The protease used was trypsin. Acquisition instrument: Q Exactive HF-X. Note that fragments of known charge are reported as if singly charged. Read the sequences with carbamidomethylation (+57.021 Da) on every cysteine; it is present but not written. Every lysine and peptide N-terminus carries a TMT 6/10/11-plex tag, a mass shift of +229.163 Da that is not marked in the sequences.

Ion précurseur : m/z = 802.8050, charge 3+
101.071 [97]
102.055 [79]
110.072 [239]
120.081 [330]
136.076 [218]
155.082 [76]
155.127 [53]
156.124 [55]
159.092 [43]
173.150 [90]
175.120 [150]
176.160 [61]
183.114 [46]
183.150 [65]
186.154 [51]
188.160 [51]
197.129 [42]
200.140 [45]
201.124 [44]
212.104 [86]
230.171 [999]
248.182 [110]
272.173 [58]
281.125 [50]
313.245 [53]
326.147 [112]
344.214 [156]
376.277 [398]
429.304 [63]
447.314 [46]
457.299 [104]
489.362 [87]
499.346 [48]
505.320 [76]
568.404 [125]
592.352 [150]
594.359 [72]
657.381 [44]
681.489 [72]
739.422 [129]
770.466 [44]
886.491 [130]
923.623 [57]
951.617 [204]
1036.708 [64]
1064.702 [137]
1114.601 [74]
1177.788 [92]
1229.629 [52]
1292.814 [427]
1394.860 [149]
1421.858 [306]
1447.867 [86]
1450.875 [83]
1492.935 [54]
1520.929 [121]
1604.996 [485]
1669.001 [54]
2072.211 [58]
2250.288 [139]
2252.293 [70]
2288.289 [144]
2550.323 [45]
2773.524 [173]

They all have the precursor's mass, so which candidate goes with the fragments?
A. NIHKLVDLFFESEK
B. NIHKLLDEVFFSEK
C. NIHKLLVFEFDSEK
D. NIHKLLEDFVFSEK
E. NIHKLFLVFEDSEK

Answer: B, NIHKLLDEVFFSEK. Matched ions (b and y): 8 for A, 16 for B, 10 for C, 12 for D and 8 for E.

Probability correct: 99%
Fragment annotation: 102.055 immonium E, 110.072 immonium H, 120.081 immonium F, 230.171 intact tag, 344.214 b1, 376.277 y1, 429.304 a2, 457.299 b2, 505.320 y2, 592.352 y3, 594.359 b3, 739.422 y4, 886.491 y5, 923.623 a4, 951.617 b4, 1036.708 a5, 1064.702 b5, 1114.601 y7, 1177.788 b6, 1229.629 y8, 1292.814 b7, 1421.858 b8, 1492.935 a9, 1520.929 b9